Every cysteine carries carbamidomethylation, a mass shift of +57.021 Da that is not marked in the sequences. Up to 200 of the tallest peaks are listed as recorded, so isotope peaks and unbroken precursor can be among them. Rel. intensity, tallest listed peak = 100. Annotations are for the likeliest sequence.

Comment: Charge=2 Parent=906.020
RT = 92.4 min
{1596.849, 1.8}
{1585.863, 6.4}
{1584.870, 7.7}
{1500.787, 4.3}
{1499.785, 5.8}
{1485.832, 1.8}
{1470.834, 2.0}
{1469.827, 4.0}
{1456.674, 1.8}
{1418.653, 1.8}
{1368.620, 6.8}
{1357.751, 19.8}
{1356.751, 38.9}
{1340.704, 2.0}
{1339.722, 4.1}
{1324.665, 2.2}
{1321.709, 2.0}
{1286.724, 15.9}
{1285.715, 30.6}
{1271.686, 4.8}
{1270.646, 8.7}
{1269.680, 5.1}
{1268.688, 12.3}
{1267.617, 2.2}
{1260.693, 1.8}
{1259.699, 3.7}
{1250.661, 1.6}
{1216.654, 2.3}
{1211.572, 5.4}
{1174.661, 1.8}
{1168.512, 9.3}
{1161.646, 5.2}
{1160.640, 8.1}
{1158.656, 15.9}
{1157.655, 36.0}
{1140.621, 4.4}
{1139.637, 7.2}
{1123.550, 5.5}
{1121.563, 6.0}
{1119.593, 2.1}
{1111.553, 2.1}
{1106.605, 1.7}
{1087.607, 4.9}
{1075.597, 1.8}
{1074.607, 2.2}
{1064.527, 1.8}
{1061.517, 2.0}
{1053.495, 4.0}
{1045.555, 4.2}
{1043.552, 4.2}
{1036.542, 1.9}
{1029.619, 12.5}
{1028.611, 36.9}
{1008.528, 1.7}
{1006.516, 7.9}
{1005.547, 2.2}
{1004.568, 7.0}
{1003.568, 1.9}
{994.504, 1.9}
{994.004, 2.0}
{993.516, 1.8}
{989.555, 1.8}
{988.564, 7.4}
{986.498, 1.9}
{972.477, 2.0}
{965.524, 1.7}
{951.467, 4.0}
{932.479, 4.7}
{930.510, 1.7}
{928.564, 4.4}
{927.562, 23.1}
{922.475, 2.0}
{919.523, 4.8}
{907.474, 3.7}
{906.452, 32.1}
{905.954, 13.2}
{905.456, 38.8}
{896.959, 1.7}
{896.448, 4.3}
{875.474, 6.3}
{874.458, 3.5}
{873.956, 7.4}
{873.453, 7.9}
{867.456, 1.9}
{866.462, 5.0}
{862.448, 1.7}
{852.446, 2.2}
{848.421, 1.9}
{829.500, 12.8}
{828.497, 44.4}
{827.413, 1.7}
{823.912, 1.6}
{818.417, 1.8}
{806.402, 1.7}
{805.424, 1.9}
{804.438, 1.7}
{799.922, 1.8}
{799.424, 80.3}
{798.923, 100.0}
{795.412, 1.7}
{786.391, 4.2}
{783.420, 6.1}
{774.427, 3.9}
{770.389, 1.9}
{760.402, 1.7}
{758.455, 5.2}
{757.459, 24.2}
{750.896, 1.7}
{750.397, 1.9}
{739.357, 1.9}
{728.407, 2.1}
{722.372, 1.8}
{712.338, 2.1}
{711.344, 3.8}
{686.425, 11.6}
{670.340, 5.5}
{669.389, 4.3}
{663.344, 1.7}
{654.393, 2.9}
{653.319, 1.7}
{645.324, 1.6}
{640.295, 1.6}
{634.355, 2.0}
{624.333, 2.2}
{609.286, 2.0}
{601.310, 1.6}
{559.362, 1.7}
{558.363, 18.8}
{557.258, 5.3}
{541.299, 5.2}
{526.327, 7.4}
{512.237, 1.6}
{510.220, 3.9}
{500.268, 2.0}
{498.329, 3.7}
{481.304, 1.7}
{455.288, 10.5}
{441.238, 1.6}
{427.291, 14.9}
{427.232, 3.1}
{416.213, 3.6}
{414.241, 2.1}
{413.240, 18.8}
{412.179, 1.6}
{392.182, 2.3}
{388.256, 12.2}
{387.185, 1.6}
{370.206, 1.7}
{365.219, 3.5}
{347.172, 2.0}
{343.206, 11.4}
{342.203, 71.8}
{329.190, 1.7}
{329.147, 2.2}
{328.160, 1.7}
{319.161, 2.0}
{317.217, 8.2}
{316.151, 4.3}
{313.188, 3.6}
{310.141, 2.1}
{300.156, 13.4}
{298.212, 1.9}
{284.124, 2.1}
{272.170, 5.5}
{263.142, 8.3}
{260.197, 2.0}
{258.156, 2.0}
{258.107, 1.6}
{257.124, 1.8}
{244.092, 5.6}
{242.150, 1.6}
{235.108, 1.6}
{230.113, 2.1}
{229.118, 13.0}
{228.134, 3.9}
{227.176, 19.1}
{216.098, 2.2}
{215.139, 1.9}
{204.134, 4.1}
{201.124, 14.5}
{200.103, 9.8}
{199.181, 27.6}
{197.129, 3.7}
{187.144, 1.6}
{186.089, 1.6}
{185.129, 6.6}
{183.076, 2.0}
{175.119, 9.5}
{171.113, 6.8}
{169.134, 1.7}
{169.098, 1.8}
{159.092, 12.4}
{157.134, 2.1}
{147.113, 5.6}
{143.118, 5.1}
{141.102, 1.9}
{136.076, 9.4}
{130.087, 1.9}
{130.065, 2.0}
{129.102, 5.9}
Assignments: b3 at 342.203, y9 at 828.497, y14 at 1356.751, y11 at 1028.611, y12 at 1157.655, y13 at 1285.715, a2 at 199.181, y8 at 757.459, y10 at 927.562, y14 iso1 at 1357.751, b2 at 227.176, y6 at 558.363, internal-IDIA at 413.240, y13 iso1 at 1286.724, y12 iso1 at 1158.656, a4 at 427.291, internal-TV at 201.124, internal-DIA at 300.156, internal-ID at 229.118, y9 iso1 at 829.500, y11 iso1 at 1029.619, y13-17 at 1268.688, y4 at 388.256, y7 at 686.425, b3 iso1 at 343.206, b4 at 455.288, internal-AQ at 200.103, y3 at 317.217, y16 at 1584.870, b5 at 526.327, y12-18 at 1139.637, internal-VA at 171.113, internal-IA at 185.129, y16 iso1 at 1585.863, b7 at 783.420, y1-18 at 129.102, y1 at 147.113, internal-VA-28 at 143.118, b8-18 at 866.462, y10 iso1 at 928.564, y12-17 at 1140.621, y7-17 at 669.389, y14-17 at 1339.722, y15 at 1469.827, a5 at 498.329, internal-IAQ at 313.188, b6 at 654.393, internal-AQE at 329.147, internal-IA-28 at 157.134, internal-QE-28 at 230.113, internal-IDIA iso1 at 414.241, y13-18^2+ at 634.355, y2 at 260.197, y15 iso1 at 1470.834, y1-17 at 130.087, internal-AQG at 257.124, y6 iso1 at 559.362, internal-AAQG at 328.160, b9-18 at 965.524, internal-QG at 186.089, internal-VAA at 242.150, internal-QE at 258.107
Putative peptide: LIDIAQETVAAQGLAGLK
Estimated confidence: 99%
Competing matches: n/a
PTMs: none
Elemental formula: C80H139N21O26
Calculated monoisotopic mass: 1810.0200 Da
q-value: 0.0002
Order not shown by the fragments: G13-L14

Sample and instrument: Species sampled: Methylocystis hydrogenophila. The sample was digested using trypsin. Instrument: Q Exactive.